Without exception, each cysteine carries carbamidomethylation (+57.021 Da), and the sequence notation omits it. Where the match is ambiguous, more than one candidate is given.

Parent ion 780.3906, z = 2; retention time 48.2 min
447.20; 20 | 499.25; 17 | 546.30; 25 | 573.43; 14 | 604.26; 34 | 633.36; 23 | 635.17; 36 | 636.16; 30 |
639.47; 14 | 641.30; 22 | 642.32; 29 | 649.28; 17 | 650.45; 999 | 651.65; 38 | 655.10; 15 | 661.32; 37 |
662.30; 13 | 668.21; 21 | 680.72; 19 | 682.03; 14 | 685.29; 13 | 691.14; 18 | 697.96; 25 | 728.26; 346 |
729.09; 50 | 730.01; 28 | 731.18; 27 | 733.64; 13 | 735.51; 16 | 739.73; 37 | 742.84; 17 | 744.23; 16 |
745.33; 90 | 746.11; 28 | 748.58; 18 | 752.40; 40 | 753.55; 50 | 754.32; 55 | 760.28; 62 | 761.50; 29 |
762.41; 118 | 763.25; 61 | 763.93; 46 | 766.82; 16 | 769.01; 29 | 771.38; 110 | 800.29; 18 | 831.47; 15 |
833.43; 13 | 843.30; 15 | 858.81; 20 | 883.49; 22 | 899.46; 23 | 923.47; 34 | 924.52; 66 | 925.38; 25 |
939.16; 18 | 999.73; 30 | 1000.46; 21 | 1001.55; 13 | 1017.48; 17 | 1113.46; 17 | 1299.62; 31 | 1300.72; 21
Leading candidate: FLPGGAGEAVDVTGNR 99%
Modified residues: none | Monoisotopic mass: 1558.7740 Da | Share of listed intensity explained: 43%
Peaks accounted for:
447.20; 20 (y(4)) | 499.25; 17 (none) | 546.30; 25 (y(5)) | 573.43; 14 (none) | 604.26; 34 (none) | 633.36; 23 (none) | 635.17; 36 (none) | 636.16; 30 (none) |
639.47; 14 (none) | 641.30; 22 (none) | 642.32; 29 (none) | 649.28; 17 (none) | 650.45; 999 (y(14) 2+) | 651.65; 38 (none) | 655.10; 15 (none) | 661.32; 37 (y(6)) |
662.30; 13 (y(6) iso1) | 668.21; 21 (none) | 680.72; 19 (none) | 682.03; 14 (none) | 685.29; 13 (none) | 691.14; 18 (none) | 697.96; 25 (none) | 728.26; 346 (none) |
729.09; 50 (none) | 730.01; 28 (none) | 731.18; 27 (none) | 733.64; 13 (none) | 735.51; 16 (none) | 739.73; 37 (none) | 742.84; 17 (none) | 744.23; 16 (none) |
745.33; 90 (none) | 746.11; 28 (none) | 748.58; 18 (none) | 752.40; 40 (none) | 753.55; 50 (none) | 754.32; 55 (none) | 760.28; 62 (y(7)) | 761.50; 29 (none) |
762.41; 118 (none) | 763.25; 61 (none) | 763.93; 46 (none) | 766.82; 16 (none) | 769.01; 29 (none) | 771.38; 110 (prec-H2O 2+) | 800.29; 18 (none) | 831.47; 15 (none) |
833.43; 13 (none) | 843.30; 15 (none) | 858.81; 20 (none) | 883.49; 22 (none) | 899.46; 23 (b(10)) | 923.47; 34 (none) | 924.52; 66 (none) | 925.38; 25 (none) |
939.16; 18 (none) | 999.73; 30 (none) | 1000.46; 21 (y(10)-NH3) | 1001.55; 13 (y(10)-NH3 iso1) | 1017.48; 17 (none) | 1113.46; 17 (none) | 1299.62; 31 (y(14)) | 1300.72; 21 (y(14) iso1)

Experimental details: The sample was digested using trypsin. Tandem mass spectra were obtained by CID. Low-resolution MS/MS; allow 0.5 m/z on fragment masses.